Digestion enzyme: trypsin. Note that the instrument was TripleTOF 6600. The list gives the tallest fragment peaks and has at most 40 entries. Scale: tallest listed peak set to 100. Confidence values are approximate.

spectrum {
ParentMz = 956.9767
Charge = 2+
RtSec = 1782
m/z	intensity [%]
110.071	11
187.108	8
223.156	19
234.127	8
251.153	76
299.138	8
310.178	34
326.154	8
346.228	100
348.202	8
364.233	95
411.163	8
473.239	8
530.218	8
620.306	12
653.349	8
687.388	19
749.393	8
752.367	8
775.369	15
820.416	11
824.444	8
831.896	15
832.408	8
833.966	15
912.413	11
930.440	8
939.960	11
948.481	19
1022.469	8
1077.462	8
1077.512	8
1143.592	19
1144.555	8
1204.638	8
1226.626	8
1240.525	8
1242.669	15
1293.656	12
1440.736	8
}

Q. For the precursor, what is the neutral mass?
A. In daltons, 1911.939, from (m/z − 1.00728) × 2.

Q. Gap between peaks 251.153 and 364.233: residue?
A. Here the gap is 113.080, a match for leucine or isoleucine (L/I) with its residue mass of 113.084.

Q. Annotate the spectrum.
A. 310.18 [y2] | 473.24 [y3] | 620.31 [y4] | 820.42 [y6] | 1077.51 [y9] | 775.37 [y14^2] | 831.90 [y15^2] | 251.15 [b2] | 364.23 [b3] | 749.39 [b7] | 1293.66 [b13] | 1440.74 [b14] | 346.23 [b3-H2O] | 223.16 [a2] | 530.22 [int PSSNSG] | 110.07 [imm. H]

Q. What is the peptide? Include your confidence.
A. HLIPSSNSGEATVFYYK 98%

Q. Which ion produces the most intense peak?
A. m/z 346.228 = b3-H2O; the first 3 residues (HLI), charge 1+ after loss of water.

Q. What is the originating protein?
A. 14-3-3-like protein GF14 iota (CEY00_Acc06388, A0A2R6RFN9), residues 112 to 128; the same sequence is also encoded elsewhere (other genes: 1).